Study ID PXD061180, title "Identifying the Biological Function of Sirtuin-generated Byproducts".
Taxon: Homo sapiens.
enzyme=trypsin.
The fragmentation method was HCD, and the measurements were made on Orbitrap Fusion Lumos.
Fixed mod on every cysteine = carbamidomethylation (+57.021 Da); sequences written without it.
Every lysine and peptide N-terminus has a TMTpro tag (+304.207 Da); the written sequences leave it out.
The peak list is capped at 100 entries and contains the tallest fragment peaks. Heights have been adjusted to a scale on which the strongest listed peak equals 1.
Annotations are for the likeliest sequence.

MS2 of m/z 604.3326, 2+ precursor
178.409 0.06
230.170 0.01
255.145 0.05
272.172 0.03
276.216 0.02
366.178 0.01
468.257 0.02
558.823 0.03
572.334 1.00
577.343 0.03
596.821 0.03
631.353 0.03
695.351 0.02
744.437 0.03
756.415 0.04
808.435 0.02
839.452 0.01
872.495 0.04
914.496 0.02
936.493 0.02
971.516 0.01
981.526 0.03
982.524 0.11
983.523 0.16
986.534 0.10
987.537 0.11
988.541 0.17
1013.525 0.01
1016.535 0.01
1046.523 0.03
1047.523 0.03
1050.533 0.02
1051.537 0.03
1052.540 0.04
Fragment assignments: 255.145 [y2-NH3] | 272.172 [y2] | 572.334 [precursor-CH4SO^2+] | 631.353 [b3-CH4SO] | 695.351 [b3] | 744.437 [b4-CH4SO] | 756.415 [y6] | 808.435 [b4] | 872.495 [b5-CH4SO] | 936.493 [b5]
Rank 1: M(ox)GWIQPR - 90%
Calculated mass: 1206.6504 Da
Error: +0.2 ppm
Intensity explained: 54%
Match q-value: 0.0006
From protein: Ribosome biogenesis protein BOP1 (BOP1, Q14137)
Protein positions: 265-271
Protein's organism: Homo sapiens
Neutral mass: 1206.651 Da